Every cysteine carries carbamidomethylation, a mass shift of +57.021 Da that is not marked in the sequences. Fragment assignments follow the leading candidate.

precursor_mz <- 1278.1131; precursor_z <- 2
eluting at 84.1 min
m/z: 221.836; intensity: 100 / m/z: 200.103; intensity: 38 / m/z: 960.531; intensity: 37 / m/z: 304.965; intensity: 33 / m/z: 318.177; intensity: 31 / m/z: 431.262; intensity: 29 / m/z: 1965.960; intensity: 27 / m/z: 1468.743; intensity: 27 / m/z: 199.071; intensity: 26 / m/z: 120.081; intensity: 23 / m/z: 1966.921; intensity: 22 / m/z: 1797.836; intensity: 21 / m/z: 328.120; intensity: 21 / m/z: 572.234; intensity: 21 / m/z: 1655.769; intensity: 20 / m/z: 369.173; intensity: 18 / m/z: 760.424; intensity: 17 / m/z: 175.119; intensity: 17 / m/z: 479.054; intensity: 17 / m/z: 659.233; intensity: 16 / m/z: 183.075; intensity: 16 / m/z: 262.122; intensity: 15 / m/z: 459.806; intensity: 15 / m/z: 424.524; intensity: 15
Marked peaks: b2-NH3 (183.075); b2 (200.103); y3 (318.177); y4 (431.262); b6-H2O (572.234); y7 (760.424); y9 (960.531); y13 (1468.743); y18 (1965.960)
Top candidate: AQSSSEPAAEEYTLMSIDTIINGK
Confidence in the match: fairly high, 90%
Calculated monoisotopic mass: 2554.2109 Da
Error: +0.3 ppm
Share of listed intensity explained: 39%
From protein: Glutamate--cysteine ligase catalytic subunit (Gclc, P97494)
Organism: Mus musculus
Residues whose order the peaks leave open: A1-Q2, S3-E6, P7-E11, Y12-M15, S16-I17, D18-I20, N22-K24

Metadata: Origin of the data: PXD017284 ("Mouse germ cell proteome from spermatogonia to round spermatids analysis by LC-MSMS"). This sample is of Mus musculus origin. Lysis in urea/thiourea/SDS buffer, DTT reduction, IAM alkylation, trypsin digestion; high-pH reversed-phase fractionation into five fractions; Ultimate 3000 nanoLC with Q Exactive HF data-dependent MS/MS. The sample: material: male germ cells; time: round spermatids; fraction: fraction 1. The proteins were cleaved with trypsin. How were the spectra acquired? On Q Exactive HF, using HCD.